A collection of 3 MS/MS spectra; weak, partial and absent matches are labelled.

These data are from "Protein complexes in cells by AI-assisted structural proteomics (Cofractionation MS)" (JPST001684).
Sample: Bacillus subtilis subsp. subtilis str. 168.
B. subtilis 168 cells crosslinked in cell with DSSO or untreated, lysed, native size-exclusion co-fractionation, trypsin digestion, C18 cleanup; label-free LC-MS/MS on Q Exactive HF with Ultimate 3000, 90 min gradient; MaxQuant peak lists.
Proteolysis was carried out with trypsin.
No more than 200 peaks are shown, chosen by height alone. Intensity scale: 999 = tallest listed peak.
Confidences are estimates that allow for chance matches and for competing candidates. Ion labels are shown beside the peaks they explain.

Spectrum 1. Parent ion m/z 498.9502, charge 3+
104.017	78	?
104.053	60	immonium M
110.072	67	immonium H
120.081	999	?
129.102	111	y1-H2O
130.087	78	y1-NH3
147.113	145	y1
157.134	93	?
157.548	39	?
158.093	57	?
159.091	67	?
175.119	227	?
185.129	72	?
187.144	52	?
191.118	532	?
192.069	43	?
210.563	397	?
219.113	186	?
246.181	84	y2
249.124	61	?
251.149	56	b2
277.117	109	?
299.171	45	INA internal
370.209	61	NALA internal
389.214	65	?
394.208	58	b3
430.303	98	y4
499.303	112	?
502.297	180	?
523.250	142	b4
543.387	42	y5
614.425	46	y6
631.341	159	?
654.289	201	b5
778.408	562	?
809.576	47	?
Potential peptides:
1) IHE(me)EMINALAIVK | moderate
2) IHEE(me)MINALAIVK | very weak
The site of the modification is ambiguous.
Neutral mass: 1493.829 Da

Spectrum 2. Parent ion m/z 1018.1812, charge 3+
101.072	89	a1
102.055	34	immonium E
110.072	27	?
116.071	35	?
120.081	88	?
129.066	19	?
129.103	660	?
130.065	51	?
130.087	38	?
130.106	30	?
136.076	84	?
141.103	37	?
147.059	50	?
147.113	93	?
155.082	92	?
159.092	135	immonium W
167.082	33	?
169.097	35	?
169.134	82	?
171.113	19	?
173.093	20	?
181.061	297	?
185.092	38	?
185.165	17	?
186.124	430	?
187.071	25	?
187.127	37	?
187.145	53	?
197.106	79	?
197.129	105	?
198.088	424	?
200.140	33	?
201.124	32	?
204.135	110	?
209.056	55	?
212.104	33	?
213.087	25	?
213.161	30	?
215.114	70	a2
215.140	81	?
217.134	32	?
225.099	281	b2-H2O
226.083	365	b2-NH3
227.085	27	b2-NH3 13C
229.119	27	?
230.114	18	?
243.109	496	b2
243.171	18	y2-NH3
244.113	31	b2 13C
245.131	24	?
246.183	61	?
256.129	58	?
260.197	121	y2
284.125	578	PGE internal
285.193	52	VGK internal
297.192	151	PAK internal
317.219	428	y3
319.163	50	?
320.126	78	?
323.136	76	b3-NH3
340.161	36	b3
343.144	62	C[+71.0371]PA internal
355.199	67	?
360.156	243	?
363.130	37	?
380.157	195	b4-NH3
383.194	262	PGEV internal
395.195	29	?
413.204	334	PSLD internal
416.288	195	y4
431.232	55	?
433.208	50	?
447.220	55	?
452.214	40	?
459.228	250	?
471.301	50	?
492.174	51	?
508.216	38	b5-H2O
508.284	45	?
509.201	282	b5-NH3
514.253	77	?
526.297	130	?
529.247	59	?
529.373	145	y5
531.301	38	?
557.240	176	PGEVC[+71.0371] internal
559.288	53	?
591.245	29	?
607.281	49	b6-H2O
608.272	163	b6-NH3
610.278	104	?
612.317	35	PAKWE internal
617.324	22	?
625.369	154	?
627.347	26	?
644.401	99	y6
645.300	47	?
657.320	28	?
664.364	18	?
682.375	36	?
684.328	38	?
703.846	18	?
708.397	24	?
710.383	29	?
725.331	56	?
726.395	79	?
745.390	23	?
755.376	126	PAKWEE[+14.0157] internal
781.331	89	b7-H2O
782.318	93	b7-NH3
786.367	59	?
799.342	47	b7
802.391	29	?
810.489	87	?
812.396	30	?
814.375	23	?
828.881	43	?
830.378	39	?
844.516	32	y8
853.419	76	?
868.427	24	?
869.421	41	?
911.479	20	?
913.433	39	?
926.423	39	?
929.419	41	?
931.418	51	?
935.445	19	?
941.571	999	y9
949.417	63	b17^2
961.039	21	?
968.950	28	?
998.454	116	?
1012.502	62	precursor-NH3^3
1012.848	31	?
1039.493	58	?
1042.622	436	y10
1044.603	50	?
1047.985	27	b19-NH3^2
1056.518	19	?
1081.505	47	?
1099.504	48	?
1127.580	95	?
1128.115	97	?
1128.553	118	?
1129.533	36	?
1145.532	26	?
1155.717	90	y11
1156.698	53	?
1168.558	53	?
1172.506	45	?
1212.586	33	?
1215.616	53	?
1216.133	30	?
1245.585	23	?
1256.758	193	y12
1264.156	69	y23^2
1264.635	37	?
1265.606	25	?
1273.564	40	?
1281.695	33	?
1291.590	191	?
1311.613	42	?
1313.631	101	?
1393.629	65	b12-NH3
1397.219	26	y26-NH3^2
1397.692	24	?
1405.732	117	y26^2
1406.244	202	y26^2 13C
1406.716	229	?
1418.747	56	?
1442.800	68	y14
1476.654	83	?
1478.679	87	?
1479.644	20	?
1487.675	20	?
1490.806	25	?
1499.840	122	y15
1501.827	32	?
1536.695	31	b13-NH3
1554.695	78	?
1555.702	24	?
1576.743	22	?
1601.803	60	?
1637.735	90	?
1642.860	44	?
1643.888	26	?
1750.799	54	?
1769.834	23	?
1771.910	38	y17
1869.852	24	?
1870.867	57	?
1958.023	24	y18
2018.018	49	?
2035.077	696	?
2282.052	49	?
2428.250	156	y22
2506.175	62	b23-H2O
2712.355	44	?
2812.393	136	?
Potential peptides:
1) QNPGEVC[+71.0371]PAKWEE[+14.0157]GGETLTPSLDLVGKI | very weak
2) QNPGEVC[+71.0371]PAKWE[+14.0157]EGGETLTPSLDLVGKI | very weak
The site of the modification is ambiguous.
Neutral mass: 3051.522 Da

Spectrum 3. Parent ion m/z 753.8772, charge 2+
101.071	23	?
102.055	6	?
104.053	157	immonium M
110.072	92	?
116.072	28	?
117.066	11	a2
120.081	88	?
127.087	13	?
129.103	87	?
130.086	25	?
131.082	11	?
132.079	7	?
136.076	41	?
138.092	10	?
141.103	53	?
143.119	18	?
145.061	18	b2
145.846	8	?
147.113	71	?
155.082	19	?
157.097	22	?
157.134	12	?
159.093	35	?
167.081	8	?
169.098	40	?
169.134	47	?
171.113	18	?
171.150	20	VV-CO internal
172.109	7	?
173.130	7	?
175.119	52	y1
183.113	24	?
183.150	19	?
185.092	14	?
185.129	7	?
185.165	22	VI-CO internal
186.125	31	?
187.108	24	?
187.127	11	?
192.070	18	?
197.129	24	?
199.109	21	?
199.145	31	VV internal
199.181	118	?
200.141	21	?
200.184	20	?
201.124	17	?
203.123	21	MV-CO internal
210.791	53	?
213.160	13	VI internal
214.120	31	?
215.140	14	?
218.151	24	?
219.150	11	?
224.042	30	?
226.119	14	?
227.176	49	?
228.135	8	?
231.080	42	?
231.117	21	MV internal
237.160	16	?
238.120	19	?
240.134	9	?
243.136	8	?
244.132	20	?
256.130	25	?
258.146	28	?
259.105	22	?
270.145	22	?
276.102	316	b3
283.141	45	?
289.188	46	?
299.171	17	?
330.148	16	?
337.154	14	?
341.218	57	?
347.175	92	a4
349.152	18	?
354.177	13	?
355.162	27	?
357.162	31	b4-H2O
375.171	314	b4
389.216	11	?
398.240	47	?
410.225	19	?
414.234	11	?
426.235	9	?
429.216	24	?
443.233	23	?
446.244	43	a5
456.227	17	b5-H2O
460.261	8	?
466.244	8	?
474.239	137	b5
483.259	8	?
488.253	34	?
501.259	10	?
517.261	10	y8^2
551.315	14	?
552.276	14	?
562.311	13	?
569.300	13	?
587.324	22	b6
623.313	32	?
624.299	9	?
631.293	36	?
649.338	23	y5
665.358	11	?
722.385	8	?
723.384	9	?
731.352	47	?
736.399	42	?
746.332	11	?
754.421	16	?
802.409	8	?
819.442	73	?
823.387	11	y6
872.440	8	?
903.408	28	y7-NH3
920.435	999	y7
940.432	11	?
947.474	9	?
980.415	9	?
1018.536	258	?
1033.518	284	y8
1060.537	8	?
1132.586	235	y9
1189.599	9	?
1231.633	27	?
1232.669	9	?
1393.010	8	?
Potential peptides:
1) SGMVVIPC[+71.0371]SE[+14.0157]MLR | very weak
Neutral mass: 1505.740 Da